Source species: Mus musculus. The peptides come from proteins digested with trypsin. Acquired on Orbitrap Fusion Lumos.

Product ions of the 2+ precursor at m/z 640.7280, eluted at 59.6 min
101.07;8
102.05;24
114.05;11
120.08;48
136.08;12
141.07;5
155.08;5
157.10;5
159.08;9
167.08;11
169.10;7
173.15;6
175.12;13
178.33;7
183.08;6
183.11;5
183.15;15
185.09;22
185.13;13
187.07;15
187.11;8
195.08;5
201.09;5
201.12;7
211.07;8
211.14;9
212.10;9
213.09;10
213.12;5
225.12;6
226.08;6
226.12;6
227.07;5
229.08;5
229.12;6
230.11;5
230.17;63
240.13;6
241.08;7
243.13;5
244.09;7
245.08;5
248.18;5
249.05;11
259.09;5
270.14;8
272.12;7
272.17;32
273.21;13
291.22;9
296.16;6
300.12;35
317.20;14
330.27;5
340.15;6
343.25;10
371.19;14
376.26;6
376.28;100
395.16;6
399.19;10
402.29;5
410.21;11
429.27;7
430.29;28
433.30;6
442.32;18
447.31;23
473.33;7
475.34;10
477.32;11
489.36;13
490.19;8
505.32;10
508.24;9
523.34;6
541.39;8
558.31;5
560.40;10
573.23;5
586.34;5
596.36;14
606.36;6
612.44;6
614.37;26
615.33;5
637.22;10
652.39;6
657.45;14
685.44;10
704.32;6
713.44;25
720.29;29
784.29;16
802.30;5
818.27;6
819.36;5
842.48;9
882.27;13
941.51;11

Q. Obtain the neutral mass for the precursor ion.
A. 1279.441 Da, which is the difference m/z − 1.00728 multiplied by 2.

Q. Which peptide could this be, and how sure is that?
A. (ac)-AADVFM(ox)C(mmts)S(ph)PR
Confidence: almost certain

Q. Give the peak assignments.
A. 120.08: immonium F; 300.12: b3; 272.17: y2; 185.09: b2; 784.29: y6-H3PO4; 371.19: a4; 882.27: y6; 175.12: y1; 114.05: b1; 167.08: b2-H2O; 637.22: y5-H3PO4; 399.19: b4; 490.19: y4-H3PO4; 272.12: a3; 818.27: y6-CH4SO; 157.10: a2